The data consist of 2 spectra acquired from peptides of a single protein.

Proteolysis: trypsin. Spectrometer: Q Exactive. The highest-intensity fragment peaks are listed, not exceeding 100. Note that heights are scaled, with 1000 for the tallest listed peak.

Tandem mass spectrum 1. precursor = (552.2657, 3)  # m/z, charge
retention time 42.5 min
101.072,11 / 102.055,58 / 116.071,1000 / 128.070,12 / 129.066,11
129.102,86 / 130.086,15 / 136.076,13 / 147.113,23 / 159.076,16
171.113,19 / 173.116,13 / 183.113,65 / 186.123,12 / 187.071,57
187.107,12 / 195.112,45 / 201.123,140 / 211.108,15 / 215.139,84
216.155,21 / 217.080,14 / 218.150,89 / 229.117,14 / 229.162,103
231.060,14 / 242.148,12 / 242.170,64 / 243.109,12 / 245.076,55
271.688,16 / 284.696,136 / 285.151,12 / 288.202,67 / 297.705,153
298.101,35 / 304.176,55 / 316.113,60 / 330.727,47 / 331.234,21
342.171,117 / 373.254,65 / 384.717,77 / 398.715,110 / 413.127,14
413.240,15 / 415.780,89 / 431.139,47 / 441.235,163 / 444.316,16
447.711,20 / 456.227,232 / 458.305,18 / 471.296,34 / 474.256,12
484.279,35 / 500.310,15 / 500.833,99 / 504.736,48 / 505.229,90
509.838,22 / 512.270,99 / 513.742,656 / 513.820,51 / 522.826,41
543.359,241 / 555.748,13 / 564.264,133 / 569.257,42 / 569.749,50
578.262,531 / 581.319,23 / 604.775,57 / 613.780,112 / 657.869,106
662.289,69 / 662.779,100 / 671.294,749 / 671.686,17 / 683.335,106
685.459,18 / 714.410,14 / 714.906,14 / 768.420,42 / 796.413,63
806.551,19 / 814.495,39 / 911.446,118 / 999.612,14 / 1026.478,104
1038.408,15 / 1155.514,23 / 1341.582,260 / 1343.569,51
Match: RFHAGNLDDEADVVP
Probability correct: 0.99
What each peak is: 101.07: int(AG-CO), 102.06: E immonium, 116.07: y1, 129.07: int(AG), 159.08: int(AD-CO), 187.07: int(AD), 201.12: int(LD-CO), 215.14: y2, 217.08: int(DE-CO), 229.12: int(LD), 231.06: int(DD), 243.11: int(AGN), 245.08: int(DE), 285.15: b5++, 298.10: int(DEA-H2O), 304.18: b2, 316.11: int(DEA), 342.17: b6++, 398.72: b7++, 413.24: a3, 431.14: int(DDEA), 441.24: b3, 447.71: b8-NH3++, 456.23: b8++, 484.28: a4, 504.74: b9-H2O++, 505.23: b9-NH3++, 512.27: b4, 513.74: b9++, 569.26: b10-H2O++, 569.75: b10-NH3++, 578.26: b10++, 604.78: b11-H2O++, 613.78: b11++, 662.29: b12-H2O++, 662.78: b12-NH3++, 671.29: b12++, 683.34: b6, 768.42: a7, 796.41: b7, 911.45: b8, 1026.48: b9, 1155.51: b10, 1341.58: b12

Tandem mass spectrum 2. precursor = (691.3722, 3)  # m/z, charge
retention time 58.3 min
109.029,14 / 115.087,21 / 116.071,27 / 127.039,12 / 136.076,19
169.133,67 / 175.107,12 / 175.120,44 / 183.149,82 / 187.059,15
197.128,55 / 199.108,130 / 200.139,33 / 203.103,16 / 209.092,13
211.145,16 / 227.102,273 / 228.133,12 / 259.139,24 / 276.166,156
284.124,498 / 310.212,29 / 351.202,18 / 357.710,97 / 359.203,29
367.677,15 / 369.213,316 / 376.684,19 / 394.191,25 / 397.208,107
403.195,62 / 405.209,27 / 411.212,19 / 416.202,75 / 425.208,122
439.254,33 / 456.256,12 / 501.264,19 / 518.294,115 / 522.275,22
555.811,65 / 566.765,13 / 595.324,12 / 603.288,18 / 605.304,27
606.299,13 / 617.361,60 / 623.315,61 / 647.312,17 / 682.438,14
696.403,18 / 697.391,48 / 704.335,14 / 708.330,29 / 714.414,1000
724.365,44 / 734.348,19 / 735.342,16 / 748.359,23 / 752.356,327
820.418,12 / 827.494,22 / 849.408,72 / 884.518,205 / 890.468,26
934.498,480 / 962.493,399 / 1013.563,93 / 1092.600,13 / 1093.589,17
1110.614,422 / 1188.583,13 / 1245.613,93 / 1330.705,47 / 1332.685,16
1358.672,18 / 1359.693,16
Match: TTRYTEPIPEGIPVLETR
Probability correct: 0.99
What each peak is: 136.08: Y immonium, 169.13: int(PV-CO), 175.11: a2, 175.12: y1, 183.15: int(PI-CO), 197.13: int(PV), 199.11: int(EP-CO), 203.10: b2, 209.09: int(EP-H2O), 211.15: int(PI), 227.10: int(EP), 259.14: y2-NH3, 276.17: y2, 284.12: int(PEG), 310.21: int(IPV), 357.71: y6++, 359.20: b3, 367.68: b6-H2O++, 376.68: b6++, 397.21: int(IPEG), 405.21: y3, 416.20: b7-H2O++, 425.21: b7++, 439.25: int(PVLE), 501.26: y4-NH3, 518.29: y4, 555.81: y10++, 595.32: a5, 605.30: b5-H2O, 617.36: y5, 623.32: b5, 696.40: y6-H2O, 697.39: y6-NH3, 714.41: y6, 724.37: a6, 734.35: b6-H2O, 752.36: b6, 827.49: y7, 849.41: b7, 884.52: y8, 890.47: b16-NH3++, 934.50: a8, 962.49: b8, 1013.56: y9, 1092.60: y10-H2O, 1093.59: y10-NH3, 1110.61: y10, 1188.58: b10, 1245.61: b11

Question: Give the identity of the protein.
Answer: Uncharacterized protein (AFUA_3G14665, Q4WYY2, Aspergillus fumigatus).

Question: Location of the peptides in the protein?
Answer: TTRYTEPIPEGIPVLETR (21-38), RFHAGNLDDEADVVP (90-104).

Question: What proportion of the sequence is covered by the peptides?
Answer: 25% of the protein: 33 of 132 residues.